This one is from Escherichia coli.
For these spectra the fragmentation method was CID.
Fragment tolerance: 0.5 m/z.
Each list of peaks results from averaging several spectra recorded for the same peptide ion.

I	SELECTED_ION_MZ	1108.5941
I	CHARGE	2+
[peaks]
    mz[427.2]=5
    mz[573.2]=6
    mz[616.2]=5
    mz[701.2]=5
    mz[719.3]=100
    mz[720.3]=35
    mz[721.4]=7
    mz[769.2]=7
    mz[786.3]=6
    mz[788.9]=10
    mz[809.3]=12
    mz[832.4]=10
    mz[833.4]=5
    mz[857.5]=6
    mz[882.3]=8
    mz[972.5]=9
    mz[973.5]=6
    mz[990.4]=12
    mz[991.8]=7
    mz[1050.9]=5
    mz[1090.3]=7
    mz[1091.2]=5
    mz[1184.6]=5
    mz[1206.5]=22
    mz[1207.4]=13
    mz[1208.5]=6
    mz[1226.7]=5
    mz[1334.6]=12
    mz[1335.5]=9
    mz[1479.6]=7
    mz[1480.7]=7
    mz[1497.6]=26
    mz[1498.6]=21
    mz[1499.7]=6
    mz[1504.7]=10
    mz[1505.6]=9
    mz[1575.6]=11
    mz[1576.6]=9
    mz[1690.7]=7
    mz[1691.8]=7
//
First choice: DVVLVDAGLKSESAIPAEQFK
Match probability: 0.99
Formula: C99H162N24O33
Share of listed intensity explained: 84%
From protein: Small ribosomal subunit protein bS1 (rpsA, P0AG67)
Protein positions: 34-54
Order not fixed by the main ion series: V2-L4, S11-E12, S13-A14, P16-K21
Fragment assignments: 719.3 (y6); 832.4 (y7); 990.4 (y9); 1206.5 (y11); 1334.6 (y12); 1504.7 (y14); 1575.6 (y15); 1690.7 (y16); 1050.9 (y20++); 427.2 (b4); 769.2 (b8); 882.3 (b9); 1226.7 (b12); 1497.6 (b15); 701.2 (y6-H2O); 972.5 (y9-H2O); 1479.6 (b15-H2O); 1480.7 (b15-NH3); 788.9 (y15++ or b16-H2O++); 720.3 (y6 13C); 833.4 (y7 13C); 973.5 (y9-H2O 13C); 1207.4 (y11 13C); 1335.5 (y12 13C); 1498.6 (b15 13C); 1505.6 (y14 13C); 1576.6 (y15 13C); 1691.8 (y16 13C)